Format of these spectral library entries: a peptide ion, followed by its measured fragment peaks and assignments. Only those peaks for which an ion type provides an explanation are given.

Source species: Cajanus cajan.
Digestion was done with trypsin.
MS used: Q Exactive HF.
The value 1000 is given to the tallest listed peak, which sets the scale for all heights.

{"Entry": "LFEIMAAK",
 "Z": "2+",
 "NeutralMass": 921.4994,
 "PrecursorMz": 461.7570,
 "mz": [130.086, 147.113, 200.139, 201.123, 203.085, 215.139, 217.136, 218.150, 225.122, 233.165, 243.134, 245.131, 249.123, 261.159, 274.121, 277.117, 289.187, 316.168, 356.163, 374.173, 390.202, 420.227, 445.211, 533.311, 644.343, 662.354, 809.422],
 "I": [210, 344, 116, 73, 156, 240, 54, 466, 40, 1000, 340, 130, 189, 197, 129, 302, 545, 71, 257, 208, 242, 523, 128, 412, 128, 719, 421],
 "annotation": ["y1-NH3", "y1", "y2-H2O", "y2-NH3", "internal-MA", "internal-EI-CO", "internal-IM-CO", "y2", "internal-EI-H2O", "a2", "internal-EI", "internal-IM", "internal-FE-CO", "b2", "internal-MAA", "internal-FE", "y3", "internal-IMA", "internal-EIM-H2O", "internal-EIM", "b3", "y4", "internal-EIMA", "y5", "y6-H2O", "y6", "y7"]}
P(correct): 99%

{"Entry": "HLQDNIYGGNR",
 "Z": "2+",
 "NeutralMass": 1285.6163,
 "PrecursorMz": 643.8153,
 "mz": [158.092, 175.119, 223.155, 251.150, 346.182, 361.198, 403.204, 494.234, 566.267, 679.351, 721.365, 776.369, 793.395, 908.420, 1018.469, 1019.456, 1036.479, 1149.563],
 "I": [41, 121, 731, 585, 34, 227, 105, 46, 180, 64, 42, 51, 438, 306, 120, 291, 1000, 465],
 "annotation": ["y1-NH3", "y1", "a2", "b2", "y3", "b3-H2O", "y4", "b4", "y5", "y6", "b6", "y7-NH3", "y7", "y8", "y9-H2O", "y9-NH3", "y9", "y10"]}
P(correct): 99%

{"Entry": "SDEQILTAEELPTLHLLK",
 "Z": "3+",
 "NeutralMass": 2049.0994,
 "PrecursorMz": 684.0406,
 "mz": [130.086, 147.113, 175.071, 203.066, 260.197, 302.135, 330.130, 332.109, 364.234, 411.266, 431.177, 449.251, 460.167, 510.340, 562.336, 573.251, 623.424, 675.420, 724.474, 821.525, 934.608, 1063.654, 1192.686, 1263.734, 1364.776],
 "I": [100, 127, 153, 312, 77, 81, 121, 204, 90, 132, 116, 169, 205, 175, 283, 103, 75, 172, 102, 1000, 194, 156, 129, 104, 113],
 "annotation": ["y1-NH3", "y1", "a2", "b2", "y2", "internal-TAE", "internal-AEE", "b3", "internal-LHL", "y7^2", "internal-TAEE", "internal-PTLH", "b4", "y4", "internal-PTLHL", "b5", "y5", "internal-PTLHLL", "y6", "y7", "y8", "y9", "y10", "y11", "y12"]}
P(correct): 99%

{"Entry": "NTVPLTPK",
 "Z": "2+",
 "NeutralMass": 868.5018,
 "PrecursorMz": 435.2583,
 "mz": [130.086, 147.113, 183.149, 188.103, 197.129, 198.087, 199.072, 199.108, 211.144, 215.139, 216.098, 226.155, 244.166, 278.179, 294.182, 297.156, 298.140, 312.192, 315.166, 327.203, 345.213, 411.260, 440.287, 458.297, 537.340, 555.350, 636.408, 654.419],
 "I": [74, 173, 175, 303, 41, 466, 49, 53, 237, 71, 297, 217, 1000, 193, 84, 180, 36, 344, 38, 72, 354, 107, 71, 69, 247, 933, 44, 192],
 "annotation": ["y1-NH3", "y1", "internal-PL-CO", "a2", "internal-VP", "b2-H2O", "b2-NH3", "internal-TP", "internal-PL", "internal-LT", "b2", "y2-H2O", "y2", "y5^2", "internal-PLT-H2O", "b3-H2O", "b3-NH3", "internal-PLT", "b3", "y3-H2O", "y3", "internal-TVPL", "y4-H2O", "y4", "y5-H2O", "y5", "y6-H2O", "y6"]}
P(correct): 99%

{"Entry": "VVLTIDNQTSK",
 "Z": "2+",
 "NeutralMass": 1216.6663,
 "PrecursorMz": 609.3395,
 "mz": [147.113, 171.149, 199.144, 234.145, 312.228, 335.192, 395.265, 445.241, 446.224, 463.251, 560.269, 577.294, 675.295, 692.321, 805.405, 888.441, 906.453, 1001.527, 1002.514, 1019.536],
 "I": [53, 1000, 714, 60, 87, 153, 66, 53, 74, 67, 54, 346, 63, 495, 499, 62, 629, 111, 71, 611],
 "annotation": ["y1", "a2", "b2", "y2", "b3", "y3", "b4-H2O", "y4-H2O", "y4-NH3", "y4", "y5-NH3", "y5", "y6-NH3", "y6", "y7", "y8-H2O", "y8", "y9-H2O", "y9-NH3", "y9"]}
P(correct): 99%